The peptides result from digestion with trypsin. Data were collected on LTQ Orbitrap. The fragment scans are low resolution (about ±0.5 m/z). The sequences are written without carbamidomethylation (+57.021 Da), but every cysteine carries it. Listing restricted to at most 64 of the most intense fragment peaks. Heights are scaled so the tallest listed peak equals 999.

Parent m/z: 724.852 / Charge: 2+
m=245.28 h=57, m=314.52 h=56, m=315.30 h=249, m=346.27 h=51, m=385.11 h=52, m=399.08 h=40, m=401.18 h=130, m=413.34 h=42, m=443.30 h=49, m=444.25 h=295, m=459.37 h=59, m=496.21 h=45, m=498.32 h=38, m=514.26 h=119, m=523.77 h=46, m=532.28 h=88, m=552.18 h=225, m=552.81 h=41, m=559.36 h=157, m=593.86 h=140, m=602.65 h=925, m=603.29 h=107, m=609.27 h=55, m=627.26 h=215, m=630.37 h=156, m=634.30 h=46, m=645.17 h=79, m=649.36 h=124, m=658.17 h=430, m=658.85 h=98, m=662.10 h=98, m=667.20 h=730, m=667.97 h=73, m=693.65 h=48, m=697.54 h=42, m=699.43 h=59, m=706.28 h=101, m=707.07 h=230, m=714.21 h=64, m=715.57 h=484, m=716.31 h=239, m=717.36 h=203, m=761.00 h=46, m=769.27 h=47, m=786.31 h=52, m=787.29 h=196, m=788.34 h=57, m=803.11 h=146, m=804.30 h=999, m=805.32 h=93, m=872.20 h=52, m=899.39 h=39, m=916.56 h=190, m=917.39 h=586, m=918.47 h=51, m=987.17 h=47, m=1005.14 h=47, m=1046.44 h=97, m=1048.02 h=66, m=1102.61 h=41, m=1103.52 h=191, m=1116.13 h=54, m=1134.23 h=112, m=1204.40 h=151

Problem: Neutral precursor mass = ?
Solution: M = (m/z − 1.00728) × 2 = 1447.689 Da.

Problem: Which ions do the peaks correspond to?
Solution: y2 (315.30) | y3 (444.25) | y4 (559.36) | y5 (630.37) | y7 (804.30) | y8 (917.39) | y8^2+ (459.37) | y9 (1046.44) | y9^2+ (523.77) | y10 (1103.52) | y10^2+ (552.18) | y11 (1204.40) | y11^2+ (602.65) | y12^2+ (667.20) | b3 (346.27) | b5 (532.28) | b6 (645.17) | b11 (1134.23) | y6-H2O (699.43) | y7-H2O (786.31) | y7-NH3 (787.29) | y8-H2O (899.39) | y11-H2O^2+ (593.86) | b4-H2O (385.11) | b5-H2O (514.26) | b6-H2O (627.26) | b7-H2O (714.21) | b9-H2O (872.20) | precursor-H2O^2+ (715.57) | y7-NH3 isotope (788.34) | y7 isotope (805.32) | y8 isotope (918.47)

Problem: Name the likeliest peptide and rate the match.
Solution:
1. DETGELSSADEK(+6)R(+6) (confidence 0.99)